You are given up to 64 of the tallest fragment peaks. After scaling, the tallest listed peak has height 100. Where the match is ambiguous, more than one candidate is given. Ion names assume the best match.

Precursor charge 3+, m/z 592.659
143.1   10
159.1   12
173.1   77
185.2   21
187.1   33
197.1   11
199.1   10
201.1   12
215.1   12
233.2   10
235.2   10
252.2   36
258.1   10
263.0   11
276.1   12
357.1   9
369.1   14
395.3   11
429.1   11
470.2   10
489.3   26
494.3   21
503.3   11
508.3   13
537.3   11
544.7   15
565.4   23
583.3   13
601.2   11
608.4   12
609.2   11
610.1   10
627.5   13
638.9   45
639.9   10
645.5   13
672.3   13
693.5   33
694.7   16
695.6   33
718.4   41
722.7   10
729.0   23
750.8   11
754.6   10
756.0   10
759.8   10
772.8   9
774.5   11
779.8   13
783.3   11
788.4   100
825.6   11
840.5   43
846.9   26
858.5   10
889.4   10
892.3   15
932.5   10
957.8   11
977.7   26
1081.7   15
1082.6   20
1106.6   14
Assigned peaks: a(2) (173.1) | y(1) (185.2) | y(3)^2+ (199.1) | b(2) (201.1) | y(8)^2+ (489.3) | y(4) (494.3) | y(5) (565.4) | y(11)^2+ (638.9) | y(6) (693.5) | y(12)^2+ (695.6) | y(14)^2+ (788.4) | y(7) (840.5) | y(8) (977.7) | y(9) (1106.6)
Likeliest peptide: SLGELGLEHFQAPLVR(+10), probability 0.99
Modified residues: a heavy SILAC label on R16
Molecular formula: C74[13C]6H128N18[15N]4O23
Bonds covered: 11 of 15
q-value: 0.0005
Taxon: Homo sapiens
Neutral mass: 1774.955 Da
Order not fixed by the main ion series: S1-L2, G3-E4, G6-L7, L14-V15

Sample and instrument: Material from Homo sapiens was analysed. Conditions of this sample: strain: HEK293 Flp-In T-REx; material: whole cell lysate; medium: SILAC DMEM high glucose with 10% dialyzed FBS; time: 72 h after siRNA transfection; silac mix: TRABD siRNA versus non-targeting siRNA. Proteins were proteolysed with trypsin. Instrument: Orbitrap Ascend, HCD. Fragment m/z values are accurate only to about 0.5.